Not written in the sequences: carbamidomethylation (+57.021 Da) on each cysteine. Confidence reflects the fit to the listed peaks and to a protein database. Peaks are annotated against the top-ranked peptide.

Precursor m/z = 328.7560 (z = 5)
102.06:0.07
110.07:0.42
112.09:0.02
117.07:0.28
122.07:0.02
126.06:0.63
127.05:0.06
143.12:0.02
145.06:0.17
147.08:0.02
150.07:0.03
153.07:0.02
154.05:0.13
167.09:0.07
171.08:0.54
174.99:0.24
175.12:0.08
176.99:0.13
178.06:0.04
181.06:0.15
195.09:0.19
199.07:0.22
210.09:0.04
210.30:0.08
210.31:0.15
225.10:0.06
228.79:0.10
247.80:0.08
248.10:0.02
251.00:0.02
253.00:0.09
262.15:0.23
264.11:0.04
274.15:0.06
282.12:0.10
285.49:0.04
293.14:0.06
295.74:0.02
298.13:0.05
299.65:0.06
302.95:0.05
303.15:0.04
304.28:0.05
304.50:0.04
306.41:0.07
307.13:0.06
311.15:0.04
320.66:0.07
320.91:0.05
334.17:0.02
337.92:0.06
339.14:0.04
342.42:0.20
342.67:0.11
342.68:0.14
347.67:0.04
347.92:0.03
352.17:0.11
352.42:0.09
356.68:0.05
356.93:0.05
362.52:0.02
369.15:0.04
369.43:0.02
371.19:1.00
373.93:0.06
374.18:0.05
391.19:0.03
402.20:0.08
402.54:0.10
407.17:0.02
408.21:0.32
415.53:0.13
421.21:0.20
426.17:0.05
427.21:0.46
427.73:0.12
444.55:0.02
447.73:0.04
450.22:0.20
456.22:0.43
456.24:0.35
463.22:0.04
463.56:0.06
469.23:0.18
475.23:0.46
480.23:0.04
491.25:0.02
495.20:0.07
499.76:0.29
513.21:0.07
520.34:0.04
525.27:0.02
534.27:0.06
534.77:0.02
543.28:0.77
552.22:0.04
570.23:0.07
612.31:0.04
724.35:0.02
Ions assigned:
175.12 → y1+ +R
262.15 → y2+ +S
391.19 → y3+ +E
274.15 → y4++ +R
342.68 → y5++ +H
228.79 → y5+++
371.19 → y6++ +G
247.80 → y6+++
427.73 → y7++ +L
285.49 → y7+++
456.24 → y8++ +G
304.50 → y8+++
499.76 → y9++ +S
543.28 → y10++ +S
362.52 → y10+++
408.21 → y11+++ +H
427.21 → y12+++ +G
456.22 → y13+++ +S
475.23 → y14+++ +G
302.95 → y15^5 +S
334.17 → y5-NH3++
724.35 → y6-NH3+
447.73 → y8-NH3++
491.25 → y9-NH3++
534.27 → y10-H2O++
534.77 → y10-NH3++
199.07 → b2-H2O+
102.06 → a1+
117.07 → int SG-CO
127.05 → int SG-H2O
145.06 → int SG
167.09 → int GH-CO
195.09 → int GH
225.10 → int HS
264.11 → int SGH-H2O
282.12 → int SGH
339.14 → int GSGH
369.15 → int SGHS
480.23 → int GHRE
110.07 → immonium H
112.09 → immonium R-NH3
303.15 → y15^5 isotope
Call: ESGSGHSSGLGHRESR
Probability: 99%
Molecular formula: C63H102N26O26; Calculated monoisotopic mass: 1638.7459 Da; Bonds covered: 15 of 15; Source protein: Hornerin (HRNR, Q86YZ3); Species: Homo sapiens; Stretches of unproven order: none

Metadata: Biological source: Homo sapiens. Sample conditions: strain: U2OS; material: cells; method: Q Exactive HF; fraction: F1. Spectra were acquired by HCD fragmentation.